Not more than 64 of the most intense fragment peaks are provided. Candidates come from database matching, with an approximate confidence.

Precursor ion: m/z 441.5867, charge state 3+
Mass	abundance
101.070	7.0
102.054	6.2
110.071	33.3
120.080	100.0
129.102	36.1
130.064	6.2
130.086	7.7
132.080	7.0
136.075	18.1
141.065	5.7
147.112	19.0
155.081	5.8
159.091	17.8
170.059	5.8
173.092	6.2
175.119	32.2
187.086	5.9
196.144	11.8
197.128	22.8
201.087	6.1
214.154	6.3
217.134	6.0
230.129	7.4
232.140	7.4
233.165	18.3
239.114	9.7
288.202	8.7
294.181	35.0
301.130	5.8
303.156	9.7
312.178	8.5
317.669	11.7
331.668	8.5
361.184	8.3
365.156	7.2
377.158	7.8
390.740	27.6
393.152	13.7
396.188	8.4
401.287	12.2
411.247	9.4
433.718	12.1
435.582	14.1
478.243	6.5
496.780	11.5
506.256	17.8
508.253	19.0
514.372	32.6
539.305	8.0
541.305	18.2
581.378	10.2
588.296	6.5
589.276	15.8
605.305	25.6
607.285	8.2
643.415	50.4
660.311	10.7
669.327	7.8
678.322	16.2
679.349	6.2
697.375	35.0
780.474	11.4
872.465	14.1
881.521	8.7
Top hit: QLAETHELILR
Reliability: high
Modified residues: none
Monoisotopic mass: 1321.7354 Da
Precursor mass error: +2.2 ppm
Intensity explained: 31%
Bond coverage: 8 of 10
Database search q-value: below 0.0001
Source protein: Transmembrane protein (TGME49_219810, S8G8I6)
Location: 605-615
Measured neutral mass: 1321.738 Da
Order not fixed by the main ion series: Q1-L2, A3-E4
Fragment ions: 175.119 = y1; 288.202 = y2; 401.287 = y3; 514.372 = y4; 643.415 = y5; 780.474 = y6; 390.740 = y6(2+); 881.521 = y7; 541.305 = y9(2+); 496.780 = y8-H2O(2+); 331.668 = b6-H2O(2+); 396.188 = b7-H2O(2+); 101.070 = a1; 214.154 = a2; 435.582 = parent-H2O(3+); 102.054 = E immonium; 110.071 = H immonium
Another precursor seems to contribute: FSSKPGIPFEGR [z=3] - 232.140 = y2; 361.184 = y3; 508.253 = y4; 605.305 = y5; 872.465 = y8

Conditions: The specimen is from Toxoplasma gondii ME49. Digestion: trypsin. The instrument in this experiment was Orbitrap Eclipse.